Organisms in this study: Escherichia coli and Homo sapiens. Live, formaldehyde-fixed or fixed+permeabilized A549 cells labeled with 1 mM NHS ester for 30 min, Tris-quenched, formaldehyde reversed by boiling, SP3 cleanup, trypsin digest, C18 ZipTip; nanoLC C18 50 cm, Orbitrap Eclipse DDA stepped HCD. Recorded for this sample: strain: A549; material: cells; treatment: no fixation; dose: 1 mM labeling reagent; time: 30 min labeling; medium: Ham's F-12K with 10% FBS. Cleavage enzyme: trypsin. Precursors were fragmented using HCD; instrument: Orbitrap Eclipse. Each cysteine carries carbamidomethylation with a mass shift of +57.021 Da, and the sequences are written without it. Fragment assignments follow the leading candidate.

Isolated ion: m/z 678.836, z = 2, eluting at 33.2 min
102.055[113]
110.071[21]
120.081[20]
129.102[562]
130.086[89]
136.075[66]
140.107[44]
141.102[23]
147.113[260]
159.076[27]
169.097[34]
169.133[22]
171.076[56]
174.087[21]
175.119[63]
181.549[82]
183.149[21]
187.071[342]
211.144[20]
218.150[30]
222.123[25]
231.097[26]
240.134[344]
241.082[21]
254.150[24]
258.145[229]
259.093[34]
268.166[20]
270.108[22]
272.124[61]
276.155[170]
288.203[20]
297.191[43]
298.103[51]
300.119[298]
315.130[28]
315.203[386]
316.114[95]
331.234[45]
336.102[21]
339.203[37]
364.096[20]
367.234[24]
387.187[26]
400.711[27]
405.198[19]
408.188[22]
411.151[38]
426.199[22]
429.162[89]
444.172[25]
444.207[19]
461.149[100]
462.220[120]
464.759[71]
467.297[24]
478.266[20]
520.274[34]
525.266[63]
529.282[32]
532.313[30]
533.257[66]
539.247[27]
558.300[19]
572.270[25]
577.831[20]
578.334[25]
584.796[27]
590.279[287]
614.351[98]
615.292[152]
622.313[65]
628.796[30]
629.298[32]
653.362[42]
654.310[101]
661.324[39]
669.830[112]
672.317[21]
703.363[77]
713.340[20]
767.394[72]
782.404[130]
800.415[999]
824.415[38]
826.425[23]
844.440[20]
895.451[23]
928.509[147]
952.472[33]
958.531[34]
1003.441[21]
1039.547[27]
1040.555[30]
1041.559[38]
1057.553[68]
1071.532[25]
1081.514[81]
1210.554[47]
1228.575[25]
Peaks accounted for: [(147.11, "y1+"), (276.16, "y2+"), (405.20, "y3+"), (462.22, "y4+"), (533.26, "y5+"), (590.28, "y6+"), (703.36, "y7+"), (800.42, "y8+"), (400.71, "y8++"), (654.31, "b6+"), (767.39, "b7+"), (824.42, "b8+"), (895.45, "b9+"), (952.47, "b10+"), (1081.51, "b11+"), (1210.55, "b12+"), (129.10, "y1-H2O+"), (130.09, "y1-NH3+"), (258.15, "y2-H2O+"), (387.19, "y3-H2O+"), (444.21, "y4-H2O+"), (572.27, "y6-H2O+"), (782.40, "y8-H2O+"), (539.25, "b5-H2O+"), (669.83, "precursor-H2O++"), (268.17, "internal PIG"), (298.10, "internal GEE-H2O"), (315.13, "internal GAGE"), (316.11, "internal GEE"), (339.20, "internal PIGA"), (525.27, "internal PIGAGE"), (102.06, "Imm-E")]
Top candidate: GGEEK(+56.03)PIGAGEEK (0.90)
Modifications: propionylation on K5
Formula: C57H93N15O23
Calculated mass: 1355.6569 Da
Matched intensity: 51%
Source protein: Threonine--tRNA ligase 1, cytoplasmic (TARS1, P26639)
Residues: 14-26
Organism: Homo sapiens
Observed mass: 1355.657 Da
Residues whose order the peaks leave open: G1-K5